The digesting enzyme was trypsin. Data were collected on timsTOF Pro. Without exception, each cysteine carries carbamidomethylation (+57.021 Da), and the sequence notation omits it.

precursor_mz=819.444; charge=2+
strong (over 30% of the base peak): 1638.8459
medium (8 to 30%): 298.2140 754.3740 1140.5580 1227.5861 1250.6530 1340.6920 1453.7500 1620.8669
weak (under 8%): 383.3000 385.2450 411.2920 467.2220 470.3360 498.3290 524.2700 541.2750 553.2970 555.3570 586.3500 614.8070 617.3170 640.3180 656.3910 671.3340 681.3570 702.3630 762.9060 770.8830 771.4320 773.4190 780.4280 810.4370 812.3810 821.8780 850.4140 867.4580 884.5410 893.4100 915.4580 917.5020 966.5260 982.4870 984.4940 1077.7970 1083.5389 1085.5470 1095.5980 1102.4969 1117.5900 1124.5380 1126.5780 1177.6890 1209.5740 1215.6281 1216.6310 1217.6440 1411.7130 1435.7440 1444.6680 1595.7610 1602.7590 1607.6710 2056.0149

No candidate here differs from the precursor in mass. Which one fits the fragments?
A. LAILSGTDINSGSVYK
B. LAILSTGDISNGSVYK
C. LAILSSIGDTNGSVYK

A fits best. b and y ions matched: 17 for A, 14 for B and 9 for C.

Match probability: 99%
Fragment assignments:
1227.59	y12
1340.69	y13
1140.56	y11
1453.75	y14
754.37	y7
298.21	b3
867.46	y8
1435.74	y14-H2O
498.33	b5
1209.57	y12-H2O
982.49	y9
771.43	b8
553.30	y5
385.25	internal-AILS
656.39	b7
411.29	b4
640.32	y6
762.91	y15 2+
1083.54	y10
850.41	y8-NH3
383.30	a4
810.44	parent-H2O 2+
470.34	a5
555.36	b6